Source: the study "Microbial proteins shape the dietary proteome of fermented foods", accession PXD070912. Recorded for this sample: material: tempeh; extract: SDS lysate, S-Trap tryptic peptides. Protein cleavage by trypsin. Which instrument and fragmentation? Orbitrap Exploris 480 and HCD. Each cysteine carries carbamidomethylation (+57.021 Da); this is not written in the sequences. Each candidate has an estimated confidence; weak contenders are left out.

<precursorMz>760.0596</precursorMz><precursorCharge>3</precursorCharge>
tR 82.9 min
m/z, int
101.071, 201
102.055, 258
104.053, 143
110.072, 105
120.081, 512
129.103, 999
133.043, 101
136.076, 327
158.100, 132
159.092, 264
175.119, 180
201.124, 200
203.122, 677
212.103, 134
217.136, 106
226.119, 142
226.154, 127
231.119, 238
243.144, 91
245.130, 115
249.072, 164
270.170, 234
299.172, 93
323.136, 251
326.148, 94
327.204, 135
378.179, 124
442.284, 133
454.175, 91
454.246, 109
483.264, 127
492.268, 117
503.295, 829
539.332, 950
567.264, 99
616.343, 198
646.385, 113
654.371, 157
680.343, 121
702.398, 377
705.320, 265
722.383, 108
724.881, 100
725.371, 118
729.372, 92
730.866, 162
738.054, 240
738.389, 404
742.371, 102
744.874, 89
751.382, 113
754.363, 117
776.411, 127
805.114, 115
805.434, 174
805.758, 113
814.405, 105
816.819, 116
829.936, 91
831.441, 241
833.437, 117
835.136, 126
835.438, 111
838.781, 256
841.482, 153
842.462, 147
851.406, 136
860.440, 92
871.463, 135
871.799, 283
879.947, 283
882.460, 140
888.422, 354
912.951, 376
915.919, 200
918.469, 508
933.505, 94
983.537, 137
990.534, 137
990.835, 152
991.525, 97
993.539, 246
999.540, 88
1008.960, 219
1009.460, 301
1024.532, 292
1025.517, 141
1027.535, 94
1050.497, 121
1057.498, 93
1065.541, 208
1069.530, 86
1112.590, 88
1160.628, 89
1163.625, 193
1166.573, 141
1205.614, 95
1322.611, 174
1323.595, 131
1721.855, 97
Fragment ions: y1 +R 175.119 | y4 +PLG 442.284 | y5 +P 539.332 | y5²⁺ 270.170 | y6 +Y 702.398 | y7 +E 831.441 | y8 +S 918.469 | y9 +F 1065.541 | y10 +T 1166.573 | y15 1721.855 | y18²⁺ +PTK 1024.532 | b2 +MV 231.119 | b6 654.371 | b9 +MVV 983.537 | b9²⁺ 492.268 | b10 +E 1112.590 | y7-NH3 814.405 | y13-H2O²⁺ 738.389 | b9-H2O²⁺ 483.264 | a2 203.122 | internal PTK 327.204 | imm. E 102.055 | imm. M 104.053 | imm. F 120.081 | imm. Y 136.076
Leading candidate: MVPTKPMVVETFSEYPPLGR [very strong]
Formula: C104H164N24O29S2
Explained intensity: 35%
Backbone bonds with an ion: 12 of 19
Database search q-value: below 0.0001
Neutral mass: 2277.157 Da
Stretches of unproven order: M1-V2, P3-K5, M7-V9, P17-G19